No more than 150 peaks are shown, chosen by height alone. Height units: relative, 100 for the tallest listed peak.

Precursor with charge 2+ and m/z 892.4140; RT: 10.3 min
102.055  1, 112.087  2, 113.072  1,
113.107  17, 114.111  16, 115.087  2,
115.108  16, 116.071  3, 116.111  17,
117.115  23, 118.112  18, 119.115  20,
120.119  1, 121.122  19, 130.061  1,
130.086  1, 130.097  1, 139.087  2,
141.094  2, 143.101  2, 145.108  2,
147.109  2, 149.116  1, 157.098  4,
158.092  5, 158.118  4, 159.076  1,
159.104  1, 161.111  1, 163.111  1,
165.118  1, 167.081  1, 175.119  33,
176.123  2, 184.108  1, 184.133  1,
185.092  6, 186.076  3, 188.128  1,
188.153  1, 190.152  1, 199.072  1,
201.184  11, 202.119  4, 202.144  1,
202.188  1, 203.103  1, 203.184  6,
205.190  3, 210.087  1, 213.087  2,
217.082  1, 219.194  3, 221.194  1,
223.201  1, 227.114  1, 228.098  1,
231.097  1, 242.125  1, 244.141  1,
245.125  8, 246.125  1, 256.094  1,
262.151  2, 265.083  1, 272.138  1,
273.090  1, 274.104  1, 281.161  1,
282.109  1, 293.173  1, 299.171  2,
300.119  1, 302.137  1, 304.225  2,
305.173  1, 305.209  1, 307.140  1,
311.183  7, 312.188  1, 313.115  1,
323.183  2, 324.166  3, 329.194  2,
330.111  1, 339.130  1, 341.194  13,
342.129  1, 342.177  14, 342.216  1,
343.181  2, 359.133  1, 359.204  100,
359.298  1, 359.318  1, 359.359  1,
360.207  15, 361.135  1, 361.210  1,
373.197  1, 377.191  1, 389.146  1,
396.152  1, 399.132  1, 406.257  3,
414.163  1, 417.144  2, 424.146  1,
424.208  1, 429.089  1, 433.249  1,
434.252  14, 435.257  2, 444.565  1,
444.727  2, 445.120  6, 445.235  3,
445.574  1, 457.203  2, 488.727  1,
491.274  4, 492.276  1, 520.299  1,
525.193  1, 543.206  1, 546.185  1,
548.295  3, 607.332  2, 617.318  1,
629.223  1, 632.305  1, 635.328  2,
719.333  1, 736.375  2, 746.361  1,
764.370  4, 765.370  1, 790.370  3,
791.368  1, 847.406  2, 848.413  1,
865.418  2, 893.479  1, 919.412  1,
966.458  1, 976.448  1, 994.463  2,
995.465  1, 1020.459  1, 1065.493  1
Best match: [+304.2054]-EGGSETEASSADPSR
Reliability: secure, 99%
Elemental formula: C63[13C]7H114N21[15N]O32 | Monoisotopic mass: 1782.8175 Da | Explained intensity: 74% | Backbone bonds with an ion: 12 of 14 | Order taken from the database: S10-D12
Ion assignments: 359.204 (y(3)+) | 175.119 (y(1)+) | 117.115 (reporter) | 119.115 (reporter) | 121.122 (reporter) | 118.112 (reporter) | 116.111 (reporter) | 113.107 (reporter) | 115.108 (reporter) | 114.111 (reporter) | 342.177 (y(3)-NH3+) | 434.252 (b(1)+) | 341.194 (y(3)-H2O+) | 245.125 (y(2)-NH3+) | 185.092 (int PS) | 158.092 (y(1)-NH3+) | 491.274 (b(2)+) | 157.098 (int PS-CO) | 764.370 (b(5)+) | 548.295 (b(3)+) | 406.257 (a(1)+) | 790.370 (y(8)+) | 262.151 (y(2)+) | 635.328 (b(4)+) | 343.181 (y(3)-NH3+ 13C) | 457.203 (y(4)-NH3+) | 736.375 (a(5)+) | 607.332 (a(4)+) | 435.257 (b(1)+ 13C) | 112.087 (immonium R-NH3) | 994.463 (b(7)+) | 213.087 (int DP) | 176.123 (y(1)+ 13C) | 865.418 (b(6)+) | 847.406 (b(6)-H2O+) | 231.097 (int ET) | 300.119 (int DPS) | 203.103 (int ET-CO) | 305.209 (whole tag) | 617.318 (b(4)-H2O+) | 719.333 (y(7)+) | 199.072 (int SE-H2O) | 167.081 (int PS-H2O) | 102.055 (immonium E) | 765.370 (b(5)+ 13C) | 1020.459 (y(10)+) | 966.458 (a(7)+) | 274.104 (int GSE) | 159.076 (int AS) | 120.119 (reporter) | 976.448 (b(7)-H2O+) | 791.368 (y(8)+ 13C) | 746.361 (b(5)-H2O+) | 282.109 (int DPS-H2O) | 302.137 (int TEA) | 995.465 (b(7)+ 13C) | 361.135 (int SSAD) | 919.412 (y(9)+) | 244.141 (y(2)-H2O+) | 246.125 (y(2)-NH3+ 13C) | 217.082 (int SE) | 256.094 (int GSE-H2O) | 632.305 (y(6)+) | 520.299 (a(3)+) | 1065.493 (b(8)+) | 492.276 (b(2)+ 13C) | 848.413 (b(6)-H2O+ 13C)

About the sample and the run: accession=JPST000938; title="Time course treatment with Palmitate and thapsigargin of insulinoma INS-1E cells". This sample is of Rattus rattus origin. Cleavage enzyme: trypsin. The measurements used LTQ Orbitrap Velos as the mass spectrometer and HCD for fragmentation.